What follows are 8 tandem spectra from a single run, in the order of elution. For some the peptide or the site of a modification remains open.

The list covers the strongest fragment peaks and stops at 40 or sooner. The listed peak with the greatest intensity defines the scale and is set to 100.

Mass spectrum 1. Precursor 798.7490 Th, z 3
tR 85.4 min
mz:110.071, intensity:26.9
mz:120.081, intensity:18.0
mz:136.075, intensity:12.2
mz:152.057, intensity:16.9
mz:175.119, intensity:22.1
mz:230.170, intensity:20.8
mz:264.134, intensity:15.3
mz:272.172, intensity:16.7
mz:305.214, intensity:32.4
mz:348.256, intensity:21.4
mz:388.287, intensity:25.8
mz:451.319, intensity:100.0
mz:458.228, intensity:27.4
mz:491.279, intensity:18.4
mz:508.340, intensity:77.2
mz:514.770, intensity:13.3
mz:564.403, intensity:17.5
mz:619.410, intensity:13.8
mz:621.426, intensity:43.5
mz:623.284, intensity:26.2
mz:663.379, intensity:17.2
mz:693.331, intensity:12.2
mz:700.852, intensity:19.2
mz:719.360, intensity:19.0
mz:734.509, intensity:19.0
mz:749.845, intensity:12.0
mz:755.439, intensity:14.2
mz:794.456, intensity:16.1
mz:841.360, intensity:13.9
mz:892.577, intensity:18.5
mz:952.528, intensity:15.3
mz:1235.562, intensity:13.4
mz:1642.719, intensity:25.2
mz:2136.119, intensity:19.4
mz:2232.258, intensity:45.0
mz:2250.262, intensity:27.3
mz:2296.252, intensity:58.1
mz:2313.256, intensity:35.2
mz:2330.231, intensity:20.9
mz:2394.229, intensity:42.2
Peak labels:
305.21 → intact tag
451.32 → y1
508.34 → y2
621.43 → y3
623.28 → b8^2
734.51 → y4
892.58 → y6
1642.72 → b12-H2O
2394.23 → precursor
Plausible peptides: {"(+304.21)-GRS(+79.97)LNM(+15.99)ADQEGTLIGK(+304.21)": "90%"}
Calculated monoisotopic mass: 2393.2271 Da; Backbone bonds with an ion: 6 of 15; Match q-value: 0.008

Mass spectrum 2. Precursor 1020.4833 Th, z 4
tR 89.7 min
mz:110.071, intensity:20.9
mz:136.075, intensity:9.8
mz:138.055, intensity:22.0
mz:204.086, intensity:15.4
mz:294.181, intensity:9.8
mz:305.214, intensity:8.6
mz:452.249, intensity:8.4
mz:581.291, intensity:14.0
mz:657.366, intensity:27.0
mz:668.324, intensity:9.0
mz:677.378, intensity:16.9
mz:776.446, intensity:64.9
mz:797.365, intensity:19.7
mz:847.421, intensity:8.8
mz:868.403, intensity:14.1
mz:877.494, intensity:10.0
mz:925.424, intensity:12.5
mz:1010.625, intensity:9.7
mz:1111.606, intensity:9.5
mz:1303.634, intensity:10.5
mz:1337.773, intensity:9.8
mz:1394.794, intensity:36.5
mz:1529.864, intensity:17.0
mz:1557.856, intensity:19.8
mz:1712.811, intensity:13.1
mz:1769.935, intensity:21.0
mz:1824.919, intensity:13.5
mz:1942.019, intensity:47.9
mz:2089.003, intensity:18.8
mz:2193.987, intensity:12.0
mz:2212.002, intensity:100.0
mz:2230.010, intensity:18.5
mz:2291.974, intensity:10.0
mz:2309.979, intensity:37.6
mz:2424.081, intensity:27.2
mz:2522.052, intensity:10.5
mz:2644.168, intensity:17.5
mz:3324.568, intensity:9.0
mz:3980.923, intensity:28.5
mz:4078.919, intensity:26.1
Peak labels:
110.07 → Imm-H
136.08 → Imm-Y
305.21 → intact tag
657.37 → y7
677.38 → b4
776.45 → b5
1337.77 → b10
1394.79 → b11
1529.86 → a12
1557.86 → b12
1712.81 → y18-H3PO4
1769.94 → b14
2212.00 → y23-H3PO4
2291.97 → y23-H2O
2309.98 → y23
2424.08 → y25-H3PO4
2522.05 → y25
2644.17 → y27-H3PO4
3324.57 → b30-H3PO4
4078.92 → precursor
Plausible peptides: {"(+304.21)-SDVAVPLTLHGYPDPGSEEPGADC(+57.02)SVSRGS(+79.97)PSVAGAR": "40%", "(+304.21)-SDVAVPLTLHGYPDPGSEEPGADC(+57.02)SVS(+79.97)RGSPSVAGAR": "10%", "(+304.21)-SDVAVPLTLHGYPDPGSEEPGADC(+57.02)S(+79.97)VSRGSPSVAGAR": "10%", "something unlisted": "40%"}
The peaks do not settle the modification site.

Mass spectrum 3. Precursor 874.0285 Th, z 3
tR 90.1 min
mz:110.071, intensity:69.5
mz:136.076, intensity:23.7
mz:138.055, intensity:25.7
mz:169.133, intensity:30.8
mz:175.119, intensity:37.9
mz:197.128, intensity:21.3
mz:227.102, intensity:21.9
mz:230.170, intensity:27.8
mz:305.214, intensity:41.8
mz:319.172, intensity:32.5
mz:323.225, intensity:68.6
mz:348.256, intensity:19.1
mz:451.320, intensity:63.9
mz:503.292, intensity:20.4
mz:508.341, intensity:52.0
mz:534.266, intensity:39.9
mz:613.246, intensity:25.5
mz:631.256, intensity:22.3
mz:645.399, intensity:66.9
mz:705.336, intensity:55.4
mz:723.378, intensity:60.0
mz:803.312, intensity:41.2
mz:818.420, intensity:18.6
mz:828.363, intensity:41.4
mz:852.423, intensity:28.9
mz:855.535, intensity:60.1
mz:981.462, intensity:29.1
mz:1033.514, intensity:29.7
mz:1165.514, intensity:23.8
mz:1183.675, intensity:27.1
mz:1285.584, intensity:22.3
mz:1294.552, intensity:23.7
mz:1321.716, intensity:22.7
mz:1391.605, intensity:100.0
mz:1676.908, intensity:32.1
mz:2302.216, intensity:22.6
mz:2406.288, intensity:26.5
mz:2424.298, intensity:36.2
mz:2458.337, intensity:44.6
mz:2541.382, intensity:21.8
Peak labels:
136.08 → Imm-Y
175.12 → y1
305.21 → intact tag
319.17 → y3
503.29 → y5
705.34 → b4-H3PO4
723.38 → y7
803.31 → b4
818.42 → b5-H3PO4
852.42 → y8
981.46 → y9
1033.51 → b7-H3PO4
1165.51 → y11-H3PO4
1294.55 → y12-H3PO4
1391.61 → y13-H3PO4
Plausible peptides: {"(+304.21)-SES(+79.97)DLSQPES(+79.97)DEEGYALSGR": "70%", "(+304.21)-S(+79.97)ESDLSQPES(+79.97)DEEGYALSGR": "25%"}
The peaks do not settle the modification site.

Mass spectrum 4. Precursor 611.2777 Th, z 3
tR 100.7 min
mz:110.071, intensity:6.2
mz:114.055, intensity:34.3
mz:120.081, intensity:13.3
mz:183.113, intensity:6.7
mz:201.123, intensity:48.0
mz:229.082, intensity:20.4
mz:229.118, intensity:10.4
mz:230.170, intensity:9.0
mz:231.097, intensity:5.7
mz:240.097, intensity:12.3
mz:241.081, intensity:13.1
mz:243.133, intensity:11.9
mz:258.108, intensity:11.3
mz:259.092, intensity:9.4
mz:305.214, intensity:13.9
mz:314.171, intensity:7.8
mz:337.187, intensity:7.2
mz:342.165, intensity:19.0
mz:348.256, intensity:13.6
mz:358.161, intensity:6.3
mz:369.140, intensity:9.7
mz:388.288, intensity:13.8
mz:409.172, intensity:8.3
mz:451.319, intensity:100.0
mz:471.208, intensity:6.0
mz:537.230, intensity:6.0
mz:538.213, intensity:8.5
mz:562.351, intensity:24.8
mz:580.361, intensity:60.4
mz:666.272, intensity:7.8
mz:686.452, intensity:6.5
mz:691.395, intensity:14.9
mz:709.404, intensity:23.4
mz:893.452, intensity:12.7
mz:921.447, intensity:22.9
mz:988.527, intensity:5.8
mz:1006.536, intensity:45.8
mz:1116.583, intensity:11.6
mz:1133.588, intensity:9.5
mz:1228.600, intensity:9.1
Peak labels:
114.06 → b1
201.12 → internal-DL-CO
229.08 → b2
229.12 → internal-DL
231.10 → internal-EE-CO
240.10 → internal-EQ-H2O
241.08 → internal-EE-H2O
243.13 → internal-LE
258.11 → internal-EQ
259.09 → internal-EE
305.21 → intact tag
314.17 → a3
342.17 → b3
358.16 → internal-DLE
451.32 → y1
471.21 → b4
562.35 → y2-H2O
580.36 → y2
691.40 → y3-H2O
709.40 → y3
893.45 → y5-H3PO4
1006.54 → y6-H3PO4
Plausible peptides: {"(+42.01)-ADLEEQLS(+79.97)DEEK(+304.21)": "99%"}
Calculated monoisotopic mass: 1830.8097 Da; Backbone bonds with an ion: 7 of 11; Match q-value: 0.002

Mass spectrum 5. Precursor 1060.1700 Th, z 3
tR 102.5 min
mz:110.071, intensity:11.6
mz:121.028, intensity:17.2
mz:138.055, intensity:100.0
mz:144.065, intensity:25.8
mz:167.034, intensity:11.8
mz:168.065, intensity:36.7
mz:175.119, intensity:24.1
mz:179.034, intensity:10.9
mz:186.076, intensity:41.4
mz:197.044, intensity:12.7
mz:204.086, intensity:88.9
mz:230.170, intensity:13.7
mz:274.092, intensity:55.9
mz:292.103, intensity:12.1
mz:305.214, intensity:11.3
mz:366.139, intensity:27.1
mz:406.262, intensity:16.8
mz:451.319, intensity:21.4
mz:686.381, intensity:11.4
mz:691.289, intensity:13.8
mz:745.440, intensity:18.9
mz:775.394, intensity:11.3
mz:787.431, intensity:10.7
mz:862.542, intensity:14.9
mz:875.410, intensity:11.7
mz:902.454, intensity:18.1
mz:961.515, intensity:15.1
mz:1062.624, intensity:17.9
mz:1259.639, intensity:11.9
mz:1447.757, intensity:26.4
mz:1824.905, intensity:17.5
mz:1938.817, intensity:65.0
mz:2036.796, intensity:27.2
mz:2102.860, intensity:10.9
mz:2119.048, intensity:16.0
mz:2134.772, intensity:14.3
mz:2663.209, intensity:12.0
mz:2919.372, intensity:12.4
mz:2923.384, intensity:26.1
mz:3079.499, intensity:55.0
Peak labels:
175.12 → y1
305.21 → intact tag
686.38 → b3
787.43 → b4
862.54 → y5
902.45 → b5
1062.62 → y7
1824.91 → y14
Plausible peptides: {"(+304.21)-SFFTDGS(+79.97)LDSWGTSEDAEAPSK(+304.21)R": "85%", "something unlisted": "15%"}
Calculated monoisotopic mass: 3177.4789 Da; Backbone bonds with an ion: 7 of 22; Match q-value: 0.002

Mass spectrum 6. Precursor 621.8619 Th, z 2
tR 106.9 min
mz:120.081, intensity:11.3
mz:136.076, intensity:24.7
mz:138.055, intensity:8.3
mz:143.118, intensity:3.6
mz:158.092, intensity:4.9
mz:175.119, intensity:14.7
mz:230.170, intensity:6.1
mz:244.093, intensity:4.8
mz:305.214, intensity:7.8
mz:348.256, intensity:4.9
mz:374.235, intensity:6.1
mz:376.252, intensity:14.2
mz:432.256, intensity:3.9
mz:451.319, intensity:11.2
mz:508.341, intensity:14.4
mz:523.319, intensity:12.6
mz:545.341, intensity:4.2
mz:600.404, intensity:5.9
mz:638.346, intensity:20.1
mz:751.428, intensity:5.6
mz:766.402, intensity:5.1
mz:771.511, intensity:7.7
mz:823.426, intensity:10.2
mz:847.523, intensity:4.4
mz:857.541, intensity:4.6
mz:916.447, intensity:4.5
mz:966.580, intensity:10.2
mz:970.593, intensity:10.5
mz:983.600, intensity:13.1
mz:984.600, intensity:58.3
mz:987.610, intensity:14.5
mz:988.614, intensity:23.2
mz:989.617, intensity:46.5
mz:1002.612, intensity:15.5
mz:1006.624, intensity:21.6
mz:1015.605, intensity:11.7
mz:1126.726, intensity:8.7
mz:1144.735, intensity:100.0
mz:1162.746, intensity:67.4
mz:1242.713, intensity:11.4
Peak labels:
158.09 → y1-NH3
175.12 → y1
305.21 → intact tag
432.26 → y4
545.34 → y5
600.40 → b3-H3PO4
771.51 → y7
857.54 → b6-H3PO4
1242.71 → precursor
Plausible peptides: {"(+304.21)-S(+79.97)LLLSGLR": "90%"}
Calculated monoisotopic mass: 1241.7069 Da; Backbone bonds with an ion: 4 of 7; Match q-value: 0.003

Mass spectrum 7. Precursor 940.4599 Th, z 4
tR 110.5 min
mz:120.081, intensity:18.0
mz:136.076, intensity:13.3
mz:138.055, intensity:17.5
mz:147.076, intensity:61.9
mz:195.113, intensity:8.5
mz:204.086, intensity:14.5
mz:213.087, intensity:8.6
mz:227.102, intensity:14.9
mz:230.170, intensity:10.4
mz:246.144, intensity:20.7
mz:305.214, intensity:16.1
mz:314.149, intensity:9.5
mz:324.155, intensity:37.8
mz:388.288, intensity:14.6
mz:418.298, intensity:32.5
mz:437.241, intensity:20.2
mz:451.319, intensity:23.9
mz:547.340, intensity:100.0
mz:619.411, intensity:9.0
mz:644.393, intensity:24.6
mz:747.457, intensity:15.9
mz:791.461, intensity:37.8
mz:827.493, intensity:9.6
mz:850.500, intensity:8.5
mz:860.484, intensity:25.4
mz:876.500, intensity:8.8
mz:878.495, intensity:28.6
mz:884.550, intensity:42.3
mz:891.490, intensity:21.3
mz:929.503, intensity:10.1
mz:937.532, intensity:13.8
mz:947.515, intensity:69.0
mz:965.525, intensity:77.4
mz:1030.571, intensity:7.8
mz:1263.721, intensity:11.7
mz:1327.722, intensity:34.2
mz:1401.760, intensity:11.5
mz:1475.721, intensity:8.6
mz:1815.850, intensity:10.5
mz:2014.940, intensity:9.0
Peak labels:
120.08 → Imm-F
147.08 → y1
195.11 → internal-PP
213.09 → internal-PD
227.10 → internal-EP
246.14 → y2
305.21 → intact tag
324.16 → internal-PPE
418.30 → b1
437.24 → internal-PPEL
547.34 → b2
644.39 → b3
791.46 → b4
850.50 → a5
860.48 → b5-H2O
878.50 → b5
891.49 → internal-PDVM(+15.99)K(+304.21)
937.53 → a6
947.52 → b6-H2O
965.53 → b6
1401.76 → b10
Plausible peptides: {"(+304.21)-IEPFSSPPELPDVM(+15.99)K(+304.21)PQDSGGS(+79.97)ANEQAVQ": "45%", "(+304.21)-IEPFSSPPELPDVM(+15.99)K(+304.21)PQDS(+79.97)GGSANEQAVQ": "45%"}
The peaks do not settle the modification site.

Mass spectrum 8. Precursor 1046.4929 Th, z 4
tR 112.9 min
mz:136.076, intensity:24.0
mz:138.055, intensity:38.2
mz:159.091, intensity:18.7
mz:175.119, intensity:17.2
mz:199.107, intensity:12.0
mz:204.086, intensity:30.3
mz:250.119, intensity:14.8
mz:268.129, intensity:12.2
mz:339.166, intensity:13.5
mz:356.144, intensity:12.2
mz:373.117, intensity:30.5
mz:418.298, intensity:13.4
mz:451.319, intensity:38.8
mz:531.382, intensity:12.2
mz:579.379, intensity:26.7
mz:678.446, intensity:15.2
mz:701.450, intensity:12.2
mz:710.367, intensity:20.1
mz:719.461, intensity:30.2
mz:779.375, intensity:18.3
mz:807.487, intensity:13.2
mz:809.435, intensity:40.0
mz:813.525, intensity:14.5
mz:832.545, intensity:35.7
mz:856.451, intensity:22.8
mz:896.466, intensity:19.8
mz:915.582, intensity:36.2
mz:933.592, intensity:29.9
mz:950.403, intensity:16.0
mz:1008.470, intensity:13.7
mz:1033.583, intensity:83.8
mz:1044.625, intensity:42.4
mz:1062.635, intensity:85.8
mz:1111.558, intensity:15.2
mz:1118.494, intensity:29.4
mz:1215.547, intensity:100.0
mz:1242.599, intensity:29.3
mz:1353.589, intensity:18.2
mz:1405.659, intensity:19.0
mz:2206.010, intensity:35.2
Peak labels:
175.12 → y1
199.11 → internal-PT
373.12 → internal-PC(+57.02)D
418.30 → b1
531.38 → b2
701.45 → b4-H2O
719.46 → b4
832.55 → b5
915.58 → b6-H2O
933.59 → b6
950.40 → y8
1044.63 → b7-H2O
1062.64 → b7
1118.49 → y10
1215.55 → y11
Plausible peptides: {"(+304.21)-LLSTITEPTSAAPC(+57.02)DPPLVEETSSS(+79.97)PPASEESEVDR": "40%", "(+304.21)-LLSTITEPTS(+79.97)AAPC(+57.02)DPPLVEETSSSPPASEESEVDR": "15%", "(+304.21)-LLSTITEPTSAAPC(+57.02)DPPLVEETSS(+79.97)SPPASEESEVDR": "10%", "(+304.21)-LLSTITEPTSAAPC(+57.02)DPPLVEETS(+79.97)SSPPASEESEVDR": "10%", "something unlisted": "25%"}
The peaks do not settle the modification site.

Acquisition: The specimen is from Rattus norvegicus. Experimental condition: material: hippocampus; time: aged (70 weeks old at start); extract: phosphopeptide enrichment; tmt mix: ethanol gavage and water gavage rats; fraction: 11. Protease: trypsin. Acquired on Q Exactive HF.